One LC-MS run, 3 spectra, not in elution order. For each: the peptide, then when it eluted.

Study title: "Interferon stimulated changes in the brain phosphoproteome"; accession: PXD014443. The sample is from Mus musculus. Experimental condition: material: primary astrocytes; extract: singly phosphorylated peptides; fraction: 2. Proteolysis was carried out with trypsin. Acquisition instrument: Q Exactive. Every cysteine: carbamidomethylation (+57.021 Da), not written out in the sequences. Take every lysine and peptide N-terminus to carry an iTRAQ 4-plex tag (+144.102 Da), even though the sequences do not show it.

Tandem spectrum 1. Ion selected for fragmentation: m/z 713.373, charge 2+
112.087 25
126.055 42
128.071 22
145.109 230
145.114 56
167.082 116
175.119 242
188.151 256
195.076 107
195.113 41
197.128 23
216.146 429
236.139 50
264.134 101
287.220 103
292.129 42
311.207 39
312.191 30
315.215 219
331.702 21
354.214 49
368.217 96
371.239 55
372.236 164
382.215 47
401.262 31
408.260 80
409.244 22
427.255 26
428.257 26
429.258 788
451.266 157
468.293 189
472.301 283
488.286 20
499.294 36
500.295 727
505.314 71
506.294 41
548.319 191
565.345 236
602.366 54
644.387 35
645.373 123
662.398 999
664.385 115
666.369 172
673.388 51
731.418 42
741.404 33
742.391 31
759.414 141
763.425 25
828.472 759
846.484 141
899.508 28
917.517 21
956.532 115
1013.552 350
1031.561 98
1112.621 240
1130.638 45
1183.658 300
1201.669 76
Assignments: 175.119 (y(1)), 371.239 (y(3)), 468.293 (y(4)), 565.345 (y(5)), 662.398 (y(6)), 331.702 (y(6)(2+)), 216.146 (b(1)), 315.215 (b(2)), 372.236 (b(3)), 429.258 (b(4)), 500.295 (b(5)), 354.214 (y(3)-NH3), 451.266 (y(4)-NH3), 548.319 (y(5)-NH3), 645.373 (y(6)-NH3), 731.418 (y(7)-H3PO4), 828.472 (y(8)-H3PO4), 899.508 (y(9)-H3PO4), 956.532 (y(10)-H3PO4), 1013.552 (y(11)-H3PO4), 1112.621 (y(12)-H3PO4), 666.369 (b(7)-H3PO4), 763.425 (b(8)-H3PO4), 188.151 (a(1)), 287.220 (a(2)), 401.262 (a(4)), 472.301 (a(5)), 664.385 (parent-H3PO4(2+)), 195.113 (internal PP), 197.128 (internal PV), 488.286 (internal PPPPV), 112.087 (Imm-R-NH3), 145.109 (whole tag)
Leading candidate: AVGGAPS[+79.9663]PPPPVR [0.99]
RT (min): 80.5

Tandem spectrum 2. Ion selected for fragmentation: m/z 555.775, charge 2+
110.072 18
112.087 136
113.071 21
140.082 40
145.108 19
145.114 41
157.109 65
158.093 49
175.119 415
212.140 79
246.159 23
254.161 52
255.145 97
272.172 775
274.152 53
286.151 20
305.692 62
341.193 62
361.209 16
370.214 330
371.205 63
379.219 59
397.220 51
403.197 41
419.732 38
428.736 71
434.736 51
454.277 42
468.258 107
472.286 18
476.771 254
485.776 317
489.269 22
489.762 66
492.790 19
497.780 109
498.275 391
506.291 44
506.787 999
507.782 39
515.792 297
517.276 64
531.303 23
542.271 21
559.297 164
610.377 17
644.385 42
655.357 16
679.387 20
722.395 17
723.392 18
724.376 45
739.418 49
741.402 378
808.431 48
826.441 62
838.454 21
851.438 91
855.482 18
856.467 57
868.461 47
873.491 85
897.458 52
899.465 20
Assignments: 175.119 (y(1)), 272.172 (y(2)), 274.152 (b(1)), 403.197 (b(2)), 559.297 (b(3)), 157.109 (y(1)-H2O), 158.093 (y(1)-NH3), 254.161 (y(2)-H2O), 255.145 (y(2)-NH3), 341.193 (y(3)-H3PO4), 454.277 (y(4)-H3PO4), 610.377 (y(5)-H3PO4), 305.692 (y(5)-H3PO4(2+)), 739.418 (y(6)-H3PO4), 370.214 (y(6)-H3PO4(2+)), 542.271 (b(3)-NH3), 655.357 (b(4)-NH3), 741.402 (b(5)-H3PO4), 371.205 (b(5)-H3PO4(2+)), 838.454 (b(6)-H3PO4), 419.732 (b(6)-H3PO4(2+)), 246.159 (a(1)), 531.303 (a(3)), 506.787 (parent-H3PO4(2+)), 286.151 (internal ER), 112.087 (Imm-R-NH3), 145.108 (whole tag)
Leading candidate: EERLS[+79.9663]PR [0.99]
RT (min): 44.9

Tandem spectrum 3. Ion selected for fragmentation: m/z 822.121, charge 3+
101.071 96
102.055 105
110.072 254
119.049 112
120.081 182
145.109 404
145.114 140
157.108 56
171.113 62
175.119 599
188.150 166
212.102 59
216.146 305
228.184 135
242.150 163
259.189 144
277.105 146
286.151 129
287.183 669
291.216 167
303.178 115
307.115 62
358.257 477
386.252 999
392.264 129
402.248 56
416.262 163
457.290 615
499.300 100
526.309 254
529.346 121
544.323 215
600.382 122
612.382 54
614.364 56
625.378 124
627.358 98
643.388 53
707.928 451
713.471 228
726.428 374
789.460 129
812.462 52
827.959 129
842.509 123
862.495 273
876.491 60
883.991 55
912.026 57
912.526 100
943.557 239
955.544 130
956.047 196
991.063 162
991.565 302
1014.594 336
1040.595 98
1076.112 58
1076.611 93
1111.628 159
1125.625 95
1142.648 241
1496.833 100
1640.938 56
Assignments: 175.119 (y(1)), 303.178 (y(2)), 416.262 (y(3)), 529.346 (y(4)), 600.382 (y(5)), 713.471 (y(6)), 842.509 (y(7)), 943.557 (y(8)), 1014.594 (y(9)), 1142.648 (y(10)), 707.928 (y(11)(2+)), 1640.938 (y(13)), 216.146 (b(1)), 287.183 (b(2)), 386.252 (b(3)), 457.290 (b(4)), 544.323 (b(5)), 643.388 (b(6)), 157.108 (y(1)-H2O), 286.151 (y(2)-NH3), 1125.625 (y(10)-NH3), 812.462 (y(13)-NH3(2+)), 862.495 (y(14)-H3PO4(2+)), 912.026 (y(15)-H3PO4(2+)), 955.544 (y(16)-H3PO4(2+)), 991.063 (y(17)-H3PO4(2+)), 1040.595 (y(18)-H3PO4(2+)), 1076.112 (y(19)-H3PO4(2+)), 526.309 (b(5)-H2O), 625.378 (b(6)-H2O), 726.428 (b(7)-H3PO4), 883.991 (b(15)-H3PO4(2+)), 188.150 (a(1)), 259.189 (a(2)), 358.257 (a(3)), 789.460 (parent-H3PO4(3+)), 171.113 (internal AV), 242.150 (internal LQ), 402.248 (internal EK), 499.300 (internal PEK), 627.358 (internal PEKQ), 101.071 (Imm-Q), 102.055 (Imm-E), 145.109 (whole tag), 912.526 (y(15)-H3PO4(2+)+i), 956.047 (y(16)-H3PO4(2+)+i), 991.565 (y(17)-H3PO4(2+)+i), 1076.611 (y(19)-H3PO4(2+)+i)
Leading candidate: AAVASVT[+79.9663]PEKQATELALLQR [0.99]
RT (min): 128.4